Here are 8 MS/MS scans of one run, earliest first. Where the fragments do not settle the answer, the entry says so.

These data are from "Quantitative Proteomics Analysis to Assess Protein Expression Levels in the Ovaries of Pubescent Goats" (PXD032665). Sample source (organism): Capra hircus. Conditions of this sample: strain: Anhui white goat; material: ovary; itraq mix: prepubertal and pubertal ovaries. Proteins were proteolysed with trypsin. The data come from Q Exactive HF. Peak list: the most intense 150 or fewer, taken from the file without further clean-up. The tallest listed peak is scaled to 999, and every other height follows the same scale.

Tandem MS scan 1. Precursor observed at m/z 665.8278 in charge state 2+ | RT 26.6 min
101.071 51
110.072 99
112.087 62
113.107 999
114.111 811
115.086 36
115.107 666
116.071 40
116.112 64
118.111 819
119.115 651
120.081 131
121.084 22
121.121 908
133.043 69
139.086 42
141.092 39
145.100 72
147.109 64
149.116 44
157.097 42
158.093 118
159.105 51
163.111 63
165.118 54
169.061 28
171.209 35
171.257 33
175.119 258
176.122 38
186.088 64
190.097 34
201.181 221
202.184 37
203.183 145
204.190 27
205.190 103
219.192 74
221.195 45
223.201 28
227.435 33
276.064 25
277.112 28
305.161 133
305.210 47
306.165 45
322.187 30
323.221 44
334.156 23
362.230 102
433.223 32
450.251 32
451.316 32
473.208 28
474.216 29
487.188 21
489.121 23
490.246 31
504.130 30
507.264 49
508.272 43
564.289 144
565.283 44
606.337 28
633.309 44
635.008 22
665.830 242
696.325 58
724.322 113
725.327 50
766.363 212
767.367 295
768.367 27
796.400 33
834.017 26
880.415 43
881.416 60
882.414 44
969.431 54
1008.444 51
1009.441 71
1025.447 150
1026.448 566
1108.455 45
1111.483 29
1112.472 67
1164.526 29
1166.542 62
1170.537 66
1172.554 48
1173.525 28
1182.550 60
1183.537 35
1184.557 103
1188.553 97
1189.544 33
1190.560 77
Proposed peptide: [iTRAQ8plex]-GSDC[Carbamidomethyl]VGQFR as its M+1 isotope (confident)
Observed mass: 1329.641 Da (M+1 peak)
Marked peaks:
101.071  imm Q
112.087  imm R-NH3
113.107  reporter
114.111  reporter
115.107  reporter
116.112  reporter
118.111  reporter
119.115  reporter
121.121  reporter
133.043  imm C(cam)
158.093  y1-NH3
175.119  y1
176.122  y1 13C
305.161  y2-NH3
305.210  whole tag
306.165  y2-NH3 13C
322.187  y2
362.230  b1
433.223  y3-NH3
450.251  y3
490.246  y4-NH3
507.264  y4
508.272  y4 13C
564.289  b3
606.337  y5
696.325  a4
724.322  b4
725.327  b4 13C
766.363  y6
767.367  y6 13C
768.367  y6 13C2
880.415  b6
881.416  b6 13C
882.414  b6 13C2

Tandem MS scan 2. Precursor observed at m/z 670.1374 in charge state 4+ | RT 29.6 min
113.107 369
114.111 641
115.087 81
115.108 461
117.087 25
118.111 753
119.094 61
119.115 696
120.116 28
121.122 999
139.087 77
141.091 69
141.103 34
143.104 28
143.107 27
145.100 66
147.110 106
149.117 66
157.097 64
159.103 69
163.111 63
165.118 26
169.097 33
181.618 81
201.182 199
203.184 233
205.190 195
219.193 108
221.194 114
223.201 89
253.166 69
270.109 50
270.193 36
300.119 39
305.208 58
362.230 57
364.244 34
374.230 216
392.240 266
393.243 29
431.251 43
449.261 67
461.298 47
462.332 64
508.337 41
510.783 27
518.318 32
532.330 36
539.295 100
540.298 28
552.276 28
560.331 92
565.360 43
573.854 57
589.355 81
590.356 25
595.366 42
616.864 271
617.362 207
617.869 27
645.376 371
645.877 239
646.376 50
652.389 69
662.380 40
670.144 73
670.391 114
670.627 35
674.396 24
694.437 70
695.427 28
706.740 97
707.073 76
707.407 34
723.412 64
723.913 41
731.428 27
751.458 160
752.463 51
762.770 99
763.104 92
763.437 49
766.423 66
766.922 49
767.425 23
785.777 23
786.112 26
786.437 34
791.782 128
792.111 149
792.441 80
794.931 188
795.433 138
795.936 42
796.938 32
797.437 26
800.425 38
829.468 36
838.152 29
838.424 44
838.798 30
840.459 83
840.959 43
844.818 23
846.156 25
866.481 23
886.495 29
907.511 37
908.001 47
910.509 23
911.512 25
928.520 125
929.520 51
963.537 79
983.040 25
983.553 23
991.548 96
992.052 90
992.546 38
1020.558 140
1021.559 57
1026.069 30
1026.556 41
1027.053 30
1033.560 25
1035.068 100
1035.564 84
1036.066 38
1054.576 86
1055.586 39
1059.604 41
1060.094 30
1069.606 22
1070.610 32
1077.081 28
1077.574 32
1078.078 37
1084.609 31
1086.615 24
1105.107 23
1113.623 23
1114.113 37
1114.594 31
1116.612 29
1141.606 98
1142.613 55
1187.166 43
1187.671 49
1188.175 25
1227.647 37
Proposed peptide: [iTRAQ8plex]-SPAPK[iTRAQ8plex]PSD[Carbamidomethyl]LRPGDVSGK[iTRAQ8plex] (tentative) / [iTRAQ8plex]-SPAPK[iTRAQ8plex]PSDLRPGD[Carbamidomethyl]VSGK[iTRAQ8plex] (doubtful)
Too few site-determining ions to place the modification firmly.
Observed mass: 2676.520 Da
Marked peaks for the first candidate:
113.107  reporter
114.111  reporter
115.108  reporter
118.111  reporter
119.115  reporter
120.116  reporter
121.122  reporter
270.109  int(PGD)
364.244  a1
392.240  b1
393.243  b1 13C
461.298  a2
508.337  y2
539.295  int(D[Carbamidomethyl]LRP)
540.298  int(D[Carbamidomethyl]LRP) 13C
560.331  b3
595.366  y3
616.864  y9++
617.362  y9++ 13C
617.869  y9++ 13C2
694.437  y4
706.740  y14+++
707.073  y14+++ 13C
707.407  y14+++ 13C2
723.412  b8++
723.913  b8++ 13C
762.770  y16+++
763.104  y16+++ 13C
763.437  y16+++ 13C2
794.931  y12++
795.433  y12++ 13C
795.936  y12++ 13C2
866.481  y6
886.495  int(PK[iTRAQ8plex]PSD[Carbamidomethyl])
963.537  y7
1059.604  y14++
1077.081  b15-NH3++
1077.574  b15-NH3++ 13C
1078.078  b15-NH3++ 13C2
1086.615  y15-NH3++
1105.107  b16-H2O++
1114.113  b16++

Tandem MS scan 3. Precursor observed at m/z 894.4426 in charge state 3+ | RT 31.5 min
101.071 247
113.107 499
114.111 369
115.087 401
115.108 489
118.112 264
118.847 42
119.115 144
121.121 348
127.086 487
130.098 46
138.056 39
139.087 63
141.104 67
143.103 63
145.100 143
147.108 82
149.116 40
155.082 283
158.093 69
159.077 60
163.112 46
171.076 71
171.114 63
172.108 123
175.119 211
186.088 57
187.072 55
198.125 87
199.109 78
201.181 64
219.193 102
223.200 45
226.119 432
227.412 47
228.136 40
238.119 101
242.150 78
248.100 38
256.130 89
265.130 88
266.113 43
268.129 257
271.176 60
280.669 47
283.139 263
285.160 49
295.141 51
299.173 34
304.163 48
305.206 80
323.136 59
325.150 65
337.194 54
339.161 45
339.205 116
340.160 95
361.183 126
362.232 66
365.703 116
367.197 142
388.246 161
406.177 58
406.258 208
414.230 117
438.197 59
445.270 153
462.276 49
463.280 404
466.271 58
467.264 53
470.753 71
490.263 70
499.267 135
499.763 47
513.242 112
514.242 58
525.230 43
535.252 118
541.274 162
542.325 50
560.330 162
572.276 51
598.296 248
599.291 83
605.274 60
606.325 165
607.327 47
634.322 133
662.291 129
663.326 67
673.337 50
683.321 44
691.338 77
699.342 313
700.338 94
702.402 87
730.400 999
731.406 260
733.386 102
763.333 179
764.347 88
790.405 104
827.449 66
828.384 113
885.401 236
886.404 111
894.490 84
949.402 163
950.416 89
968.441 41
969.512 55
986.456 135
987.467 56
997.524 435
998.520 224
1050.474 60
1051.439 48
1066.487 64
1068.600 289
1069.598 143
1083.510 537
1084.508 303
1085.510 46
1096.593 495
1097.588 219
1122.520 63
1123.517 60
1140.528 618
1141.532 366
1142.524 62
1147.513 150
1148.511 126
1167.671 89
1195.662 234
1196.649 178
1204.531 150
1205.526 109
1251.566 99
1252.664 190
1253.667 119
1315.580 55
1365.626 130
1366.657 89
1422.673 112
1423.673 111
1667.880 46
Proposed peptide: [iTRAQ8plex]-TGPP[Oxidation]GPP[Oxidation]GVVGPQGPTGETGPM[Oxidation]GER (tentative) / [iTRAQ8plex]-TGPP[Oxidation]GPP[Oxidation]GVVGPQGPTGETGP[Oxidation]MGER (doubtful)
Too few site-determining ions to place the modification firmly.
Observed mass: 2680.306 Da
Marked peaks for the first candidate:
101.071  imm Q
113.107  reporter
114.111  reporter
115.108  reporter
118.112  reporter
119.115  reporter
121.121  reporter
158.093  y1-NH3
175.119  y1
238.119  int(GPT-H2O)
256.130  int(GPT)
268.129  int(GPP[Oxidation])
283.139  int(GPQ)
304.163  y2
323.136  y6-NH3++
325.150  int(GPP[Oxidation]G)
340.160  int(GPQG)
361.183  y3
367.197  int(PP[Oxidation]GV)
406.258  b1
438.197  int(P[Oxidation]GPP[Oxidation]G)
445.270  b2-H2O
463.280  b2
535.252  int(PP[Oxidation]GPP[Oxidation]G)
541.274  y5-CH4SO
542.325  b3-H2O
560.330  b3
598.296  y6-CH4SO
605.274  y5
662.291  y6
699.342  y7-CH4SO
730.400  b5
731.406  b5 13C
763.333  y7
827.449  b6
828.384  y8-CH4SO
885.401  y9-CH4SO
886.404  y9-CH4SO 13C
949.402  y9
986.456  y10-CH4SO
987.467  y10-CH4SO 13C
997.524  b8
998.520  b8 13C
1068.600  a9
1069.598  a9 13C
1083.510  y11-CH4SO
1084.508  y11-CH4SO 13C
1085.510  y11-CH4SO 13C2
1096.593  b9
1097.588  b9 13C
1140.528  y12-CH4SO
1141.532  y12-CH4SO 13C
1147.513  y11
1148.511  y11 13C
1167.671  a10
1195.662  b10
1204.531  y12
1205.526  y12 13C
1252.664  b11
1253.667  b11 13C

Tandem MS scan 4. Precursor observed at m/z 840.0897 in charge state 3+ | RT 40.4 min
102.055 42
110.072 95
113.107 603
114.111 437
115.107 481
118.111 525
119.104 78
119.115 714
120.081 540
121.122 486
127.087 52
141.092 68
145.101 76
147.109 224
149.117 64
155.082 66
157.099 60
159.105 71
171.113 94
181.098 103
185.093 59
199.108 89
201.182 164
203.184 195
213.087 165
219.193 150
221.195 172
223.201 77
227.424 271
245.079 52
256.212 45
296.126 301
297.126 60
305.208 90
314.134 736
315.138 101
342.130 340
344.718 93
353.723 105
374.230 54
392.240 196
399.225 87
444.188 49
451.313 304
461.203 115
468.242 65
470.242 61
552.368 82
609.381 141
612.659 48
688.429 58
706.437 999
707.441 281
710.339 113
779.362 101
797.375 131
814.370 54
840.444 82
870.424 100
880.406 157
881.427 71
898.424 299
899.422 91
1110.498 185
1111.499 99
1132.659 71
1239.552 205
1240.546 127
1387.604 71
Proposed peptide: [iTRAQ8plex]-SC[Propionamide]GSSTPDEFPTDIPGTK[iTRAQ8plex] (leaning)
Observed mass: 2517.247 Da
Marked peaks:
102.055  imm E
113.107  reporter
114.111  reporter
115.107  reporter
118.111  reporter
119.104  reporter
119.115  reporter
121.122  reporter
127.087  int(PG-CO)
155.082  int(PG)
171.113  int(TP-CO)
181.098  int(TP-H2O)
185.093  int(PD-CO)
199.108  int(TP)
213.087  int(PD)
296.126  int(TPD-H2O)
297.126  int(TPD-H2O) 13C
314.134  int(TPD)
315.138  int(TPD) 13C
342.130  int(PDE)
344.718  y4-H2O++
353.723  y4++
392.240  b1
451.313  y1
461.203  int(FPTD)
552.368  y2
609.381  y3
688.429  y4-H2O
706.437  y4
707.441  y4 13C
710.339  b4
779.362  b5-H2O
797.375  b5
870.424  a6
880.406  b6-H2O
898.424  b6
899.422  b6 13C
1110.498  b8
1111.499  b8 13C
1132.659  y8
1239.552  b9
1240.546  b9 13C

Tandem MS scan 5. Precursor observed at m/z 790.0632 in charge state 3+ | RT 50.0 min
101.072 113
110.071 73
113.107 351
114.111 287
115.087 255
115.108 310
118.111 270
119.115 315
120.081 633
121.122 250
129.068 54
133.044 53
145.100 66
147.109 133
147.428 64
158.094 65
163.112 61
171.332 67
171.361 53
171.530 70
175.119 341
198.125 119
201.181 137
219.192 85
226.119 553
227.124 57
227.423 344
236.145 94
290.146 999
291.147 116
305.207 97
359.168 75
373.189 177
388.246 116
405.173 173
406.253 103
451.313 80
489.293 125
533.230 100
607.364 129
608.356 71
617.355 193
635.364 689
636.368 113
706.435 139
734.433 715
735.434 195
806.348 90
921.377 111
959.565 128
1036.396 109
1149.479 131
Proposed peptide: [iTRAQ8plex]-TTQVPQFILDDC[Carbamidomethyl]IQN[Deamidated]DR (confident)
Observed mass: 2367.168 Da
Marked peaks:
101.072  imm Q
113.107  reporter
114.111  reporter
115.108  reporter
118.111  reporter
119.115  reporter
121.122  reporter
133.044  imm C(cam)
158.094  y1-NH3
175.119  y1
198.125  int(PQ-CO)
226.119  int(PQ)
227.124  int(PQ) 13C
290.146  y2
291.147  y2 13C
373.189  int(PQF)
405.173  y3
406.253  b1
489.293  b2-H2O
533.230  y4
607.364  a3
617.355  b3-H2O
635.364  b3
636.368  b3 13C
706.435  a4
734.433  b4
735.434  b4 13C
806.348  y6
921.377  y7
1036.396  y8
1149.479  y9

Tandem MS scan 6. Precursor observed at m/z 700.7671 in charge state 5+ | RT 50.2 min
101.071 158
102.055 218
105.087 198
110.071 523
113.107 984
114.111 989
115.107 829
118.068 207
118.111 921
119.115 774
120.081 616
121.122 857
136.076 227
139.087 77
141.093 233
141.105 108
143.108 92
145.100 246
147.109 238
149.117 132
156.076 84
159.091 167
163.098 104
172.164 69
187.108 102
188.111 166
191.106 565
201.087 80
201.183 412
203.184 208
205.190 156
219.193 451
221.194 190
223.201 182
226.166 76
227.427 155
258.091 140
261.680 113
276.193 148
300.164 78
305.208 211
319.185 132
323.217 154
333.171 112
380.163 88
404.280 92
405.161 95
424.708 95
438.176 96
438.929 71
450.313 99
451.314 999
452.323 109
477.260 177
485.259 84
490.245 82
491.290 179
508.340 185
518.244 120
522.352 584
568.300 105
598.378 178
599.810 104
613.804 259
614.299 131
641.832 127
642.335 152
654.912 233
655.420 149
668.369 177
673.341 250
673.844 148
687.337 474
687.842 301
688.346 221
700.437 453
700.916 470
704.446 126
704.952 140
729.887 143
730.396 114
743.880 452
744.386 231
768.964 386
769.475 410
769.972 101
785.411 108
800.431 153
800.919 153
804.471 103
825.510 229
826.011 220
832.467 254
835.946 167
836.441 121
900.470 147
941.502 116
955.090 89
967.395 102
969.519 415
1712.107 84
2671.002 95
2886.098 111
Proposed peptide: [iTRAQ8plex]-WVGGQHPC[Carbamidomethyl]FIIAEIGQNHQGDLDVAK[iTRAQ8plex] as its M+2 isotope (tentative) / [iTRAQ8plex]-WVGGQHPC[Carbamidomethyl]FIIAEIGQN[Deamidated]HQGDLDVAK[iTRAQ8plex] as its M+1 isotope (doubtful) / [iTRAQ8plex]-WVGGQHPC[Carbamidomethyl]FIIAEIGQ[Deamidated]NHQGDLDVAK[iTRAQ8plex] as its M+1 isotope (doubtful)
The 1 Da shift has two readings: isotope or deamidation.
Observed mass: 3498.799 Da (M+2 peak)
Marked peaks for the first candidate:
101.071  imm Q
102.055  imm E
110.071  imm H
113.107  reporter
114.111  reporter
115.107  reporter
118.111  reporter
119.115  reporter
121.122  reporter
159.091  imm W
226.166  y1++
261.680  y2++
405.161  int(PC[Carbamidomethyl]F)
451.314  y1
485.259  b6++
491.290  b1
518.244  int(PC[Carbamidomethyl]FI)
522.352  y2
613.804  b8++
687.337  b9++
687.842  b9++ 13C
688.346  b9++ 13C2
743.880  b10++
744.386  b10++ 13C
800.431  b11++
832.467  b5
835.946  b12++
836.441  b12++ 13C
900.470  b13++
941.502  y15-NH3++
969.519  b6

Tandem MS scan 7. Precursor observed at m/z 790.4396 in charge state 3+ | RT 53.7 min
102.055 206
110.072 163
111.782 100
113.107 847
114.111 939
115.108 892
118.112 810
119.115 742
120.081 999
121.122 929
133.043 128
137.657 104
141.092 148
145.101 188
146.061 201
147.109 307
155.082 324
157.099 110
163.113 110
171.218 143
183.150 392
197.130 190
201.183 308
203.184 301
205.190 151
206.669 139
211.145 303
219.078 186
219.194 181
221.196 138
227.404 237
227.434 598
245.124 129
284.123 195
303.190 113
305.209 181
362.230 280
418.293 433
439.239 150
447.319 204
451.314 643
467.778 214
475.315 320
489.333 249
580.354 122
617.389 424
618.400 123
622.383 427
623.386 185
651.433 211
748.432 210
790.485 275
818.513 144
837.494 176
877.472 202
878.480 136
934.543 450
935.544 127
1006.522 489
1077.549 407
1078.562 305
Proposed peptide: [iTRAQ8plex]-LAQMEEAPLFPGESIK[iTRAQ8plex] as its M+1 isotope (confident)
Observed mass: 2368.297 Da (M+1 peak)
Marked peaks:
102.055  imm E
113.107  reporter
114.111  reporter
115.108  reporter
118.112  reporter
119.115  reporter
121.122  reporter
284.123  int(PGE)
305.209  whole tag
418.293  b1
451.314  y1
467.778  y6++
489.333  b2
617.389  b3
651.433  y3
748.432  b4
837.494  y5
877.472  b5
878.480  b5 13C
934.543  y6
935.544  y6 13C
1006.522  b6
1077.549  b7

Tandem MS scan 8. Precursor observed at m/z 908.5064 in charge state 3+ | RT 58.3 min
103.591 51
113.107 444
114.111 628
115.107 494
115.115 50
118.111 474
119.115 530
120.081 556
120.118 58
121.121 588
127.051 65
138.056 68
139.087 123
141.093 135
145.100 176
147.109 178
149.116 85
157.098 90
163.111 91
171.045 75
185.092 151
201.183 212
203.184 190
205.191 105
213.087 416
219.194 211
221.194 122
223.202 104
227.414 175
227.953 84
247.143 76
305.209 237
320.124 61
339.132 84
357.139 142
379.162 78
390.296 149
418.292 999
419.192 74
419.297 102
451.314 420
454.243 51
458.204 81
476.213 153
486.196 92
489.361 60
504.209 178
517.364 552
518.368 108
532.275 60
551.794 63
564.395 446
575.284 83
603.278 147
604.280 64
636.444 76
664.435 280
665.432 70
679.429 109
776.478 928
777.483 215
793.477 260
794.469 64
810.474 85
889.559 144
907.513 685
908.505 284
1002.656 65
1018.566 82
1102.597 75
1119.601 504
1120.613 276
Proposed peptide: [iTRAQ8plex]-IVFENPDPSN[Deamidated]GFVLIPDLK[iTRAQ8plex] (fairly confident)
Observed mass: 2722.497 Da
Marked peaks:
113.107  reporter
114.111  reporter
115.107  reporter
115.115  reporter
118.111  reporter
119.115  reporter
120.118  reporter
121.121  reporter
157.098  int(PS-CO)
185.092  int(PS)
213.087  int(PD)
247.143  int(VF)
320.124  int(N[Deamidated]GF)
357.139  int(PSN[Deamidated]G)
390.296  a1
418.292  b1
419.192  int(N[Deamidated]GFV)
419.297  b1 13C
451.314  y1
489.361  a2
504.209  int(PSN[Deamidated]GF)
517.364  b2
518.368  b2 13C
564.395  y2
603.278  int(PSN[Deamidated]GFV)
604.280  int(PSN[Deamidated]GFV) 13C
636.444  a3
664.435  b3
679.429  y3
776.478  y4
777.483  y4 13C
793.477  b4
889.559  y5
908.505  precursor+++
1002.656  y6
1119.601  b7
1120.613  b7 13C